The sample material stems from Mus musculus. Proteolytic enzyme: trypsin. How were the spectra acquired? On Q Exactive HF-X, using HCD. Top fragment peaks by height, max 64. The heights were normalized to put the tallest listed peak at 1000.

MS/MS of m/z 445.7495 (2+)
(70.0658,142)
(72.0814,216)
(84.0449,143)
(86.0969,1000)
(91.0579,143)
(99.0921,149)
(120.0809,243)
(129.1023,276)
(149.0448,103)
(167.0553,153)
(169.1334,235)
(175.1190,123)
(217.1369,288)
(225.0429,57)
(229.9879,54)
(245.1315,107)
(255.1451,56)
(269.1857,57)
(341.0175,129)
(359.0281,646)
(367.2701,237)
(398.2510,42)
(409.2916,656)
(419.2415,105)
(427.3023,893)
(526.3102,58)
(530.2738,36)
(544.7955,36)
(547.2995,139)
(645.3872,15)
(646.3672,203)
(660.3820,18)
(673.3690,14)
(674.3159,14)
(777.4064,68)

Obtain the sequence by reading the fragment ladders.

With a charge of 2+, the precursor at m/z 445.7495 amounts to 889.484 Da as a neutral molecule.

Here is the y series, read from the C-terminus and starting from water plus a proton (19.018):
y1 175.1190: +156.1012 = R
y3 419.2415: +244.1225 = a gap, perhaps F + P, or L/I + M
y4 547.2995: +128.0580 = Q
y5 646.3672: +99.0677 = V
y6 777.4064: +131.0392 = M
MH+ - last y ion: 113.09 = L/I

Reading, N- to C-terminus: LMVQ<244.1225>R (unresolved stretches are given as masses). Leu and Ile weigh the same, so both are written L.

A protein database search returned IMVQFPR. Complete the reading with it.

The gap of 244.1225 is FP, calculated 244.121.
Calculated mass 889.484 Da; observed 889.484 Da.

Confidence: 0.99
Labelled peaks: immonium L/I = 86.0969 | a2 = 217.1369 | immonium F = 120.0809 | immonium V = 72.0814 | y5 = 646.3672 | immonium Q-NH3 = 84.0449 | immonium P = 70.0658 | y4 = 547.2995 | y1 = 175.1190 | b2 = 245.1315 | y3 = 419.2415 | y6 = 777.4064 | y2-NH3 = 255.1451 | y4-NH3 = 530.2738